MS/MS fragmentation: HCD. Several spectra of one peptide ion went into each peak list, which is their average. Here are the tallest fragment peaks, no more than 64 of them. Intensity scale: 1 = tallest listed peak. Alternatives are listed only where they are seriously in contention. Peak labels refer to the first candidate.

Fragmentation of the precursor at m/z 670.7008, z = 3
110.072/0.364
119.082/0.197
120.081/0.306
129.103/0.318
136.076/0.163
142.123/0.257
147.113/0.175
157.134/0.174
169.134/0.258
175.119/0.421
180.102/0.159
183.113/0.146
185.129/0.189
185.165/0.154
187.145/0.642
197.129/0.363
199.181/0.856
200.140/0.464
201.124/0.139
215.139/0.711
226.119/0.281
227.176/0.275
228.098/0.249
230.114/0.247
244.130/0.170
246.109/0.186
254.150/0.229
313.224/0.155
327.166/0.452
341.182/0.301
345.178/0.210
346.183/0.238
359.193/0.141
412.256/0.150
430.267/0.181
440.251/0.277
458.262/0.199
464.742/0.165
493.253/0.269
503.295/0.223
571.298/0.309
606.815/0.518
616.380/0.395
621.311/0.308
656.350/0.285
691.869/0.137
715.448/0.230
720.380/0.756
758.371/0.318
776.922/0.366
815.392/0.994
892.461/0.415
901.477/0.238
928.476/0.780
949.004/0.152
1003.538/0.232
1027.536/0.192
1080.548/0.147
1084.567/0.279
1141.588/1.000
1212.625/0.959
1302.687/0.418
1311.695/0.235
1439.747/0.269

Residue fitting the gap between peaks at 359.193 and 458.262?
Gap of 99.069 observed, consistent with residue mass 99.068 for valine (V).

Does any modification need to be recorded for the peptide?
Negative.

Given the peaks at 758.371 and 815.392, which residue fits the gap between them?
It works out to 57.021, which fits glycine (G) (residue mass 57.021).

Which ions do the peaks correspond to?
175.119 (y1 +R), 346.183 (y4 +GGG), 493.253 (y5 +F), 621.311 (y6 +Q), 758.371 (y7 +H), 815.392 (y8 +G), 928.476 (y9 +I), 464.742 (y9++), 1027.536 (y10 +V), 1084.567 (y11 +G), 1141.588 (y12 +G), 571.298 (y12++), 1212.625 (y13 +A), 606.815 (y13++), 1311.695 (y14 +V), 656.350 (y14++), 691.869 (y15++ +A), 1439.747 (y16 +G), 720.380 (y16++), 776.922 (y17++ +L), 949.004 (y21++), 215.139 (b2 +IT), 359.193 (b4 +GS), 458.262 (b5 +V), 197.129 (b2-H2O), 254.150 (b3-H2O), 341.182 (b4-H2O), 440.251 (b5-H2O), 187.145 (a2), 430.267 (a5), 226.119 (internal-GSV-H2O), 228.098 (internal-TGS-H2O), 244.130 (internal-GSV), 246.109 (internal-TGS), 345.178 (internal-TGSV), 110.072 (imm(H)), 120.081 (imm(F))

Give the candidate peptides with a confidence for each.
ITGSVLGAVAGGVIGHQFGGGR (99%)

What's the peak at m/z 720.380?
The ion at m/z 720.380 is y16++, corresponding to the last 16 residues (GAVAGGVIGHQFGGGR), charge 2+.

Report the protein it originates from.
Uncharacterized protein YcfJ (ycfJ, P0AB35), residues 71 to 92.

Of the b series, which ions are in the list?
b2, b4 and b5.